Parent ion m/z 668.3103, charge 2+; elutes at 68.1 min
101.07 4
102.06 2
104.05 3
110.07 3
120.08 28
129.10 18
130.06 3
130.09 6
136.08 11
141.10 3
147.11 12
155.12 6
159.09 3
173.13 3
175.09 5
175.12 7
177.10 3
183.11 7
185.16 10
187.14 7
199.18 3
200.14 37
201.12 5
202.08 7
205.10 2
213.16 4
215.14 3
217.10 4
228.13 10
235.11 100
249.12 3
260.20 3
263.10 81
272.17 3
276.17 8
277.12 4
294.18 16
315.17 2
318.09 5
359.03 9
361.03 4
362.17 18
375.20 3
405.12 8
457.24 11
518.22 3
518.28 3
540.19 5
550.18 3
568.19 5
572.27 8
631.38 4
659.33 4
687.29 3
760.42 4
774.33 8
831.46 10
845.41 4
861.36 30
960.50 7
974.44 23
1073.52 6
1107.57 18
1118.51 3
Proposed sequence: DFVLSSDDYFK
Certainty: 99%
Not ruled out: none
Mods: none
Elemental formula: C62H86N12O21
Calculated monoisotopic mass: 1334.6030 Da
Precursor mass error: +2.2 ppm
Matched intensity: 65%
Bond coverage: 9 of 10
Annotation:
101.07 4 ?
102.06 2 ?
104.05 3 ?
110.07 3 ?
120.08 28 imm(F)
129.10 18 y1-H2O+
130.06 3 ?
130.09 6 y1-NH3+
136.08 11 imm(Y)
141.10 3 ?
147.11 12 y1+
155.12 6 ?
159.09 3 ?
173.13 3 internal LS-CO
175.09 5 ?
175.12 7 ?
177.10 3 ?
183.11 7 internal LS-H2O
185.16 10 internal VL-CO
187.14 7 ?
199.18 3 ?
200.14 37 ?
201.12 5 internal LS
202.08 7 ?
205.10 2 ?
213.16 4 internal VL
215.14 3 ?
217.10 4 ?
228.13 10 ?
235.11 100 a2+
249.12 3 ?
260.20 3 ?
263.10 81 b2+
272.17 3 ?
276.17 8 ?
277.12 4 ?
294.18 16 y2+
315.17 2 ?
318.09 5 internal SDD
359.03 9 ?
361.03 4 ?
362.17 18 b3+
375.20 3 ?
405.12 8 internal SSDD
457.24 11 y3+
518.22 3 ?
518.28 3 ?
540.19 5 ?
550.18 3 ?
568.19 5 ?
572.27 8 y4+
631.38 4 ?
659.33 4 ?
687.29 3 y5+
760.42 4 ?
774.33 8 y6+
831.46 10 ?
845.41 4 ?
861.36 30 y7+
960.50 7 ?
974.44 23 y8+
1073.52 6 y9+
1107.57 18 ?
1118.51 3 ?

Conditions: Sample from Drosophila melanogaster. The proteins were cleaved with trypsin. MS2 spectra: HCD, acquired on Q Exactive.